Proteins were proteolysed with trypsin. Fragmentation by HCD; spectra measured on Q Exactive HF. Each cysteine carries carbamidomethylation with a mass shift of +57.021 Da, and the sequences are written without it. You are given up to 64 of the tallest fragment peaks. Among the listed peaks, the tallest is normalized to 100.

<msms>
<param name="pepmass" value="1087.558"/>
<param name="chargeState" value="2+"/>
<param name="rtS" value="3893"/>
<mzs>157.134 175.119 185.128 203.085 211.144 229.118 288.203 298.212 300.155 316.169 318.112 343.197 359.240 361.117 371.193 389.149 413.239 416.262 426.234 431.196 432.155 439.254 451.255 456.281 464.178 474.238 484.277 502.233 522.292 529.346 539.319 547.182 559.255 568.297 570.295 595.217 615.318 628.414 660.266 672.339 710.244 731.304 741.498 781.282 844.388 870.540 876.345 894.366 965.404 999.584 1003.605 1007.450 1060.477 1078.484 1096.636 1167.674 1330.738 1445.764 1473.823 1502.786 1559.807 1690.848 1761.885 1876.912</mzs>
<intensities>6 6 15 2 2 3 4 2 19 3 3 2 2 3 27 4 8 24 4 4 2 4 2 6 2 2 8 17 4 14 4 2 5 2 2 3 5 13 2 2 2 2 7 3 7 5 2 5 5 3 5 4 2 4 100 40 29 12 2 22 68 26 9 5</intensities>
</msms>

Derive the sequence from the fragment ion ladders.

Precursor (2+) at m/z 1087.558: neutral mass 2173.101 Da.

From the C-terminus, the y series, with water plus one proton (19.018) as its origin:
y1 175.119: +156.101 = R
y2 288.203: +113.084 = L/I
y3 359.240: +71.037 = A
y4 416.262: +57.022 = G
y5 529.346: +113.084 = L/I
y6 628.414: +99.068 = V
y7 741.498: +113.084 = L/I
y8 870.540: +129.042 = E
y9 999.584: +129.044 = E
y10 1096.636: +97.052 = P
y11 1167.674: +71.038 = A
y12 1330.738: +163.064 = Y
y13 1445.764: +115.026 = D
y14 1502.786: +57.022 = G
y15 1559.807: +57.021 = G
y16 1690.848: +131.041 = M
y17 1761.885: +71.037 = A
y18 1876.912: +115.027 = D
From the last y ion up to MH+: 297.20 = unidentified residues

From the N-terminus, the b series, with one proton (1.007) as its origin:
b2 185.128: +184.121 = perhaps A + L/I (order unknown)
b3 298.212: +113.084 = L/I
b4 413.239: +115.027 = D
b5 484.277: +71.038 = A
b6 615.318: +131.041 = M
b7 672.339: +57.021 = G
b9 844.388: +172.049 = perhaps D + G (order unknown)
b10 1007.450: +163.062 = Y
b11 1078.484: +71.034 = A

Result: (184.121 Da)LDAMGGDYAPEELVLGALR, incomplete where a mass is shown. Read L as L or I.

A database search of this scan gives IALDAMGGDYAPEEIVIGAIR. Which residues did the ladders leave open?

IA accounts for the 184.121 gap (calc. 184.121).
Calculated mass 2173.109 Da; observed 2173.101 Da.

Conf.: high, 99%
Matched peaks:
| m/z | ion |
|---|---|
| 1096.636 | y10 |
| 1559.807 | y15 |
| 1167.674 | y11 |
| 1330.738 | y12 |
| 371.193 | ALDA internal |
| 1690.848 | y16 |
| 416.262 | y4 |
| 1502.786 | y14 |
| 300.155 | ALD internal |
| 185.128 | b2 |
| 529.346 | y5 |
| 628.414 | y6 |
| 1445.764 | y13 |
| 1761.885 | y17 |
| 484.277 | b5 |
| 413.239 | b4 |
| 741.498 | y7 |
| 844.388 | b9 |
| 175.119 | y1 |
| 157.134 | a2 |
| 456.281 | a5 |
| 1876.912 | y18 |
| 870.540 | y8 |
| 615.318 | b6 |
| 1007.450 | b10 |
| 431.196 | LDAM internal |
| 1078.484 | b11 |
| 288.203 | y2 |
| 318.112 | DAM internal |
| 999.584 | y9 |
| 229.118 | LD internal |
| 361.117 | MGGD internal |
| 1060.477 | b11-H2O |
| 298.212 | b3 |
| 568.297 | PEEIV internal |
| 672.339 | b7 |
| 359.240 | y3 |
| 203.085 | AM internal |